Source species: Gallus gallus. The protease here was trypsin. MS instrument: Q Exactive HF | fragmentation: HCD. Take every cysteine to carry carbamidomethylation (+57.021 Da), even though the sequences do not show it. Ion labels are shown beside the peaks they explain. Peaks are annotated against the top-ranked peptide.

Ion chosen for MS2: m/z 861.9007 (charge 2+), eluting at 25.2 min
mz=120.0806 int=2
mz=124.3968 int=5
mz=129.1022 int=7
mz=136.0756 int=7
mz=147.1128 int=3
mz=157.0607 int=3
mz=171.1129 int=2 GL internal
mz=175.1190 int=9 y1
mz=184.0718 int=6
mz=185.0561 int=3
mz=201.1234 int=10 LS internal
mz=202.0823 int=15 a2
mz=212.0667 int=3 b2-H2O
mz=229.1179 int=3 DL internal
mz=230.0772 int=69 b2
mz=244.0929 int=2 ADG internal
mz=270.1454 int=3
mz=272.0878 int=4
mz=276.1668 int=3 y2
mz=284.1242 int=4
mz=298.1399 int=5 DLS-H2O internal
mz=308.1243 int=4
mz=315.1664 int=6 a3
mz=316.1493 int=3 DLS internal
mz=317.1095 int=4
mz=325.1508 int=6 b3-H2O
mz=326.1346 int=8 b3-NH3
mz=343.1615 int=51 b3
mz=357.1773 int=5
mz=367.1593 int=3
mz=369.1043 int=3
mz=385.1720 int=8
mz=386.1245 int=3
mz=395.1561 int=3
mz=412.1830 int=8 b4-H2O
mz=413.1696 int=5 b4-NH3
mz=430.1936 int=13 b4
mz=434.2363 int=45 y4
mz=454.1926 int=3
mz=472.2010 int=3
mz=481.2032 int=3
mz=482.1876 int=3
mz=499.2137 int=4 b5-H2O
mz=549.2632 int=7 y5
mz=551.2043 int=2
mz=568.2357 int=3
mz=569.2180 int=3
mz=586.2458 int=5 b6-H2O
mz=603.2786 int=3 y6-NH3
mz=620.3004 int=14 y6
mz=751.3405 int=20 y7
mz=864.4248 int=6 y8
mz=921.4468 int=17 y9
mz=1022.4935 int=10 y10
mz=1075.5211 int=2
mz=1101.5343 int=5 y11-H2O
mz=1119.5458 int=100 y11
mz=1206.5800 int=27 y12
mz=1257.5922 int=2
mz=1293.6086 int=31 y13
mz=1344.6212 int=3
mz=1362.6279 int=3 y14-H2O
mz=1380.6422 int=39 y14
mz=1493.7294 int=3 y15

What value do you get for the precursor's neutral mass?
1721.787 Da [(m/z − 1.00728) × 2].

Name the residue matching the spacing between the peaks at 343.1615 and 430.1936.
The gap is 87.0321, which matches serine (S), residue mass 87.0320.

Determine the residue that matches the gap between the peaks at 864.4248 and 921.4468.
The separation is 57.0220, consistent with glycine (G) at residue mass 57.0215.

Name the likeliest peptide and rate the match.
NDLSSSPTGLMADGTTR
Confidence in the match: 99%

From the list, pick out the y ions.
y1, y2, y4, y5, y6, y7, y8, y9, y10, y11, y12, y13, y14 and y15.

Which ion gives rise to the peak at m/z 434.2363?
Ion y4 is the peak at m/z 434.2363: the last 4 residues (GTTR), charge 1+.